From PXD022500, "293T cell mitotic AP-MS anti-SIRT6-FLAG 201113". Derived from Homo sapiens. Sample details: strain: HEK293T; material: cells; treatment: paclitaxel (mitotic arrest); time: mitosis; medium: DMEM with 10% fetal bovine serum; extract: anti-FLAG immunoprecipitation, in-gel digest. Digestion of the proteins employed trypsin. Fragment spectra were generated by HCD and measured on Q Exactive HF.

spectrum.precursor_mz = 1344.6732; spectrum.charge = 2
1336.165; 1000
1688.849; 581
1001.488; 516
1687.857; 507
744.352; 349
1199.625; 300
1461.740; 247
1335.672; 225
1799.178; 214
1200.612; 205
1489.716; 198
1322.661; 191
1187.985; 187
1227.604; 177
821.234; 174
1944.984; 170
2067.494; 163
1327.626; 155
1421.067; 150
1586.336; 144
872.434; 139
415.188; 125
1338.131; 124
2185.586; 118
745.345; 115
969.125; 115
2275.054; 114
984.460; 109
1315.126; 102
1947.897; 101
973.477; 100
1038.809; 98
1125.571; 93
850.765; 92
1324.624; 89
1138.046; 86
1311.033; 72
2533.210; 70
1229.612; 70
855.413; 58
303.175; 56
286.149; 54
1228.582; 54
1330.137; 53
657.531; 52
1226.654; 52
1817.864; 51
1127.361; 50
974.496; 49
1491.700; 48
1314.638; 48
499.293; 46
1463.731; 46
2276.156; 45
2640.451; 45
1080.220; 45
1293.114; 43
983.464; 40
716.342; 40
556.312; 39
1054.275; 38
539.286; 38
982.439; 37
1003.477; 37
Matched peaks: y5 499.293, y6 +G 556.312, y12 1199.625, y14 +YV 1461.740, y16 +PE 1687.857, y18 +KE 1944.984, b2 +RE 286.149, b3 +E 415.188, b6 +SLE 744.352, b7 +K 872.434, b8 +E 1001.488, b10 +PE 1227.604, b12 +YV 1489.716, y6-NH3 539.286, b7-NH3 855.413, b8-H2O 983.464, b8-NH3 984.460, p-H2O 2+ 1335.672, p-NH3 2+ 1336.165, y16 iso1 1688.849
Assignment: REESLEKEPEYVPWTATSGPGGIR 90%
Theoretical neutral mass: 2687.3191 Da | Explained intensity: 55% | Bond coverage: 9 of 23 | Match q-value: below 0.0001 | Protein: Nuclear pore complex protein Nup133 (NUP133, Q8WUM0) | Location: 752-775 | Organism: Homo sapiens | Precursor neutral mass: 2687.332 Da